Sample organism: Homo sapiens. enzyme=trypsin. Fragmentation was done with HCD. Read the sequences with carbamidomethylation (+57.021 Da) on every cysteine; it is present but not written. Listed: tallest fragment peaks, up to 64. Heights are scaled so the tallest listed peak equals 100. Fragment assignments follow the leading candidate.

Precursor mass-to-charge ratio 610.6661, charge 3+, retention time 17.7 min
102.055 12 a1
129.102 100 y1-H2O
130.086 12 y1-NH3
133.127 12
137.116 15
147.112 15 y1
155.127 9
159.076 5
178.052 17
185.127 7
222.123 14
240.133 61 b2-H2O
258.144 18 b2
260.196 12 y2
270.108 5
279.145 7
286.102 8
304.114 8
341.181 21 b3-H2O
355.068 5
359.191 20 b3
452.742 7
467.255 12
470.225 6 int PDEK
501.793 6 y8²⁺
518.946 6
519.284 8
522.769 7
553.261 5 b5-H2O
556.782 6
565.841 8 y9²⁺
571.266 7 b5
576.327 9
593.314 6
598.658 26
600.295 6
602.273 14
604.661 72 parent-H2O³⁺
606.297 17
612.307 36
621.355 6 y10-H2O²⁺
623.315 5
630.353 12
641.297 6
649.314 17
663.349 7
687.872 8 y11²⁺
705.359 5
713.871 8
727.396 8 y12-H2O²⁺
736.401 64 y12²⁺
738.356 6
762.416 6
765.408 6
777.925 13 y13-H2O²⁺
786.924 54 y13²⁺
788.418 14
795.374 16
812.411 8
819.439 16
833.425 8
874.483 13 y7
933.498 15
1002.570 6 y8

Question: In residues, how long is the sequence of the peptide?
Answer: Number of residues: 15.

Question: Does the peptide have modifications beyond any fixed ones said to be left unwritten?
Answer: No, there is none to report.

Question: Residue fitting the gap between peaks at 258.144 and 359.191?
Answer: Here the gap is 101.047, a match for threonine (T) with its residue mass of 101.048.

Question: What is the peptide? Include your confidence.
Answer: EKTPDEKKDEIEKIK
Match probability: 99%

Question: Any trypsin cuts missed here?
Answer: 4 skipped, after K2, K7, K8 and K13.

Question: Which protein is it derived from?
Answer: Large ribosomal subunit protein uL1m (MRPL1, Q9BYD6), residues 59 to 73.

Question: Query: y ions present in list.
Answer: y1, y2, y7, y8, y9, y11, y12 and y13.

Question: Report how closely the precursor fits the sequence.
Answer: That is an error of -0.9 ppm, since the calculated m/z is 610.6667.